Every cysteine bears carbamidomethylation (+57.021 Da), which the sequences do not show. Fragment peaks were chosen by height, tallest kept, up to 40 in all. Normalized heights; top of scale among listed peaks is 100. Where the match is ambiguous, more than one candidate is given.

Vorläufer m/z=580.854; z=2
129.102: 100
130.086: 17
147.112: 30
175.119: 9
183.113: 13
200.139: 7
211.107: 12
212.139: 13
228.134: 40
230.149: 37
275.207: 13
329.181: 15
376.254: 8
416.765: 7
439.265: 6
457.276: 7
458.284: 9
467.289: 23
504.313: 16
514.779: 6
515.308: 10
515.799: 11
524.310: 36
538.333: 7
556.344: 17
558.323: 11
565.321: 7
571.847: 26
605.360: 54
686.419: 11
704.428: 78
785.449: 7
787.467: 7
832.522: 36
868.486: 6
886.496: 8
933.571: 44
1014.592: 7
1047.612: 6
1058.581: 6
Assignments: y1-H2O 129.10; y7 704.43; y6 605.36; y9 933.57; b2 228.13; int TK 230.15; y10(2+) 524.31; y8 832.52; y1 147.11; parent-H2O(2+) 571.85; y9(2+) 467.29; y1-NH3 130.09; b5 556.34; y5 504.31; b3 329.18; y2 275.21; int TK-H2O 212.14; b2-NH3 211.11; y7-H2O 686.42; y10-NH3(2+) 515.80; y10-H2O(2+) 515.31; y9-H2O(2+) 458.28; y3 376.25; b9 886.50; b10 1014.59; b4 457.28; b5-H2O 538.33; b8 785.45; a2 200.14; y8(2+) 416.77; b9-H2O 868.49; b4-H2O 439.27; y10 1047.61
Sequence: LNTKVTGATKK
Conf.: 99%
PTMs: none
Formula: C50H93N15O16
Calculated mass: 1159.6925 Da
Matched intensity: 93%
Backbone bonds with an ion: 9 of 10
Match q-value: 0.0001
Protein: Dihydrolipoyl dehydrogenase, mitochondrial (DLD, P09622)
Location: 274-284
Taxon: Homo sapiens
Precursor neutral mass: 1159.693 Da
Order taken from the database: G7-A8

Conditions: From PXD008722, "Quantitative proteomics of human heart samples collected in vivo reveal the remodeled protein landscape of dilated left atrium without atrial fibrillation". Species sampled: Homo sapiens. Recorded for this sample: material: right atrium biopsy; clinical group: mitral valve regurgitation; fraction: 3. Digestion of the proteins employed trypsin. Note that the data were acquired on Q Exactive with HCD fragmentation.